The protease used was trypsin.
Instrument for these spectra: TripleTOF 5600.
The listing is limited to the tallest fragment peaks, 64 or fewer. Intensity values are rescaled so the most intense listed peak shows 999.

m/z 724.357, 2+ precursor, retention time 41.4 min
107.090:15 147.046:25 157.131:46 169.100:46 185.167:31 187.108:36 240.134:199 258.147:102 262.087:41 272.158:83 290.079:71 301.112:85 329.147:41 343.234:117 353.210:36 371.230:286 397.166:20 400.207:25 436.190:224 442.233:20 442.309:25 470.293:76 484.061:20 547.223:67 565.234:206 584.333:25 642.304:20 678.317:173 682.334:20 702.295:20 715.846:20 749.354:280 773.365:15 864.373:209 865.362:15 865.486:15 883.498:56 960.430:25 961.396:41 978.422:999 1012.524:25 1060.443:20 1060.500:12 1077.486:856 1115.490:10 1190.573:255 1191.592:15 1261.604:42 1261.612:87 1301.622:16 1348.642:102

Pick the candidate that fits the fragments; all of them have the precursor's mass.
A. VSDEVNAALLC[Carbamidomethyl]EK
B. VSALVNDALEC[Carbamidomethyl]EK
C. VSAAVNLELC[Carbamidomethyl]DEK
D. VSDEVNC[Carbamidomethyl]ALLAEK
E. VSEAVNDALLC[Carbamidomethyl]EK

Choose B, VSALVNDALEC[Carbamidomethyl]EK. A count of matched b and y ions gives 6 for A, 18 for B, 7 for C, 4 for D and 6 for E.

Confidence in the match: near certain
Fragment assignments: 436.190 [y3], 565.234 [y4], 678.317 [y5], 749.354 [y6], 864.373 [y7], 978.422 [y8], 1077.486 [y9], 1190.573 [y10], 1261.612 [y11], 1348.642 [y12], 187.108 [b2], 258.147 [b3], 371.230 [b4], 470.293 [b5], 584.333 [b6], 883.498 [b9], 1012.524 [b10], 1301.622 [b12], 547.223 [y4-H2O], 961.396 [y8-NH3], 1060.443 [y9-NH3], 169.100 [b2-H2O], 240.134 [b3-H2O], 682.334 [b7-NH3], 865.486 [b9-H2O], 343.234 [a4], 715.846 [precursor-NH3++], 262.087 [internal EC[Carbamidomethyl]-CO], 290.079 [internal EC[Carbamidomethyl]], 301.112 [internal NDA], 329.147 [internal VND], 442.233 [internal LVND]